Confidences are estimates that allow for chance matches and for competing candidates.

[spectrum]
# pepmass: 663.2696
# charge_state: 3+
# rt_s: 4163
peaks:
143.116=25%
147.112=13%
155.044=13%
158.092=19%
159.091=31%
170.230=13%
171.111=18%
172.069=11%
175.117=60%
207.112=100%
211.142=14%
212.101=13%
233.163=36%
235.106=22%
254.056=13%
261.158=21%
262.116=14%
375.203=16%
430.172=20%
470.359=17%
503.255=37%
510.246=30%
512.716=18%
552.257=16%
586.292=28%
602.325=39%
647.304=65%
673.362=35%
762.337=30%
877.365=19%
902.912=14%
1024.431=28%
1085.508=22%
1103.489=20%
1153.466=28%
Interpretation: AYGNENWEFDDHGFMR (prob. 99%)
PTMs: none
Chemical formula: C88H114N24O28S
Matched intensity: 52%
From protein: 50S ribosomal protein L21 (NITMOv2_1282, A0A0K2G9U1)
Organism: Nitrospira moscoviensis
Matched peaks:
y1-NH3 158.092
imm. W 159.091
int(GN) 172.069
y1 175.117
a2 207.112
b2 235.106
int(ENW) 430.172
y4 510.246
y8^2 512.716
y5 647.304
y6 762.337
y7 877.365
y8 1024.431
y9 1153.466

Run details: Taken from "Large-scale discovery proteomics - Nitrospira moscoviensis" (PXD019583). The sample under study is from Nitrospira moscoviensis. Recorded for this sample: run type: fraction series; strain: M-1; genome: NZ_CP011801.1; material: cells; medium: NOB mineral salts medium with nitrite; setting: membrane bioreactor, steady state; extract: soluble protein fraction, high pH reversed-phase fractionated; fraction: high pH fraction 8. Proteolysis: trypsin. These spectra were measured on Q Exactive.